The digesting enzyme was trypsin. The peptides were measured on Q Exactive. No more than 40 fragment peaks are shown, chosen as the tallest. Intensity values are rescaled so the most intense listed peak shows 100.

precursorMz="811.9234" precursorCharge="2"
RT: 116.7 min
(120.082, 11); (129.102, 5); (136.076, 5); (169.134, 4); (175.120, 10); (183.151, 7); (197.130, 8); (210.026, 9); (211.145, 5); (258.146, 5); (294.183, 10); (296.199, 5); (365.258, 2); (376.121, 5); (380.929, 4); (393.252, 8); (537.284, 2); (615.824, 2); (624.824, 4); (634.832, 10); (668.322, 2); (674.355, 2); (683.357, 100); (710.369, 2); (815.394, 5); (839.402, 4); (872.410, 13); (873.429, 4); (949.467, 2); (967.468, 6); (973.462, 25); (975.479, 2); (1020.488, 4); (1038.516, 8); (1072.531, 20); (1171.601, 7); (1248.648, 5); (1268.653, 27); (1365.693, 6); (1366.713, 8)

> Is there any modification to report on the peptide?
No.

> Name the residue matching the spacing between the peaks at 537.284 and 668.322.
The spacing of 131.038 matches methionine (M), whose residue mass is 131.040.

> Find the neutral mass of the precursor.
The neutral mass is 1621.832 Da, from (m/z − 1.00728) × 2.

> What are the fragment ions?
120.082 [imm(F)] | 169.134 [internal PV-CO] | 175.120 [y1] | 183.151 [internal LP-CO] | 197.130 [internal PV] | 211.145 [internal LP] | 258.146 [b3] | 294.183 [internal PPV] | 296.199 [internal PVV] | 393.252 [internal PPVV] | 537.284 [y4] | 634.832 [y11++] | 668.322 [y5] | 674.355 [y12-H2O++] | 683.357 [y12++] | 815.394 [y6] | 872.410 [y7] | 973.462 [y8] | 1072.531 [y9] | 1171.601 [y10] | 1268.653 [y11]

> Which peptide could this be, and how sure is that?
SGLPPVVTGFMFNTR
Match confidence: high
Alternative assignments: nothing close

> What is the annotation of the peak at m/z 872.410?
The identity of the m/z 872.410 peak is y7: the last 7 residues (GFMFNTR), charge 1+.